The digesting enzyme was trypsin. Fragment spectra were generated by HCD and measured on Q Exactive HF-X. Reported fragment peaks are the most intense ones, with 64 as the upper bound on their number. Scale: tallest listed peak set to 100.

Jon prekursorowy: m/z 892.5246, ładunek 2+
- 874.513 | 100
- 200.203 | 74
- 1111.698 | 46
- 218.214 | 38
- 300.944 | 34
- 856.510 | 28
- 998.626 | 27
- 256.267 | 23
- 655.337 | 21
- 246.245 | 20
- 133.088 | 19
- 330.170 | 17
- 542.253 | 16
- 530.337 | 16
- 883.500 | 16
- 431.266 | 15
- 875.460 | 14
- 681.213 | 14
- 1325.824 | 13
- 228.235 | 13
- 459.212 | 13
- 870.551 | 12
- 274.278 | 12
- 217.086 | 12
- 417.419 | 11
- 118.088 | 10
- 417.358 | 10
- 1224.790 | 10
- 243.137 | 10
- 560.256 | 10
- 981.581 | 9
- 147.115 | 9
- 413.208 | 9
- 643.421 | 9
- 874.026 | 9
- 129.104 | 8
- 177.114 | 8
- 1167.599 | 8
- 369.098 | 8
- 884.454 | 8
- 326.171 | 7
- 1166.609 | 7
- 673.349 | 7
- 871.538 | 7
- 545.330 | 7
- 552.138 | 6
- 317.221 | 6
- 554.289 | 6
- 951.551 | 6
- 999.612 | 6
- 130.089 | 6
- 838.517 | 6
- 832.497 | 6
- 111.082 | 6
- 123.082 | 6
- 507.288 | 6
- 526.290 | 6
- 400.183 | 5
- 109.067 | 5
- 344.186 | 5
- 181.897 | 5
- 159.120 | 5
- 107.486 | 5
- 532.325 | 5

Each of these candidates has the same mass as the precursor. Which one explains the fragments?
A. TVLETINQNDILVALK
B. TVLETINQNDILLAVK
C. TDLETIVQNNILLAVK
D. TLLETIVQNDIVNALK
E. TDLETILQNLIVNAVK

E

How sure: very high
Ion assignments: 1111.698 -> y10, 998.626 -> y9, 655.337 -> b6-18, 330.170 -> b3, 542.253 -> b5-18, 530.337 -> y5, 883.500 -> precursor-18(2+), 431.266 -> y4, 1325.824 -> y12, 459.212 -> b4, 870.551 -> y8, 217.086 -> b2, 1224.790 -> y11, 560.256 -> b5, 981.581 -> y9-17, 147.115 -> y1, 643.421 -> y6, 129.104 -> y1-18, 673.349 -> b6, 317.221 -> y3, 130.089 -> y1-17, 344.186 -> int. LET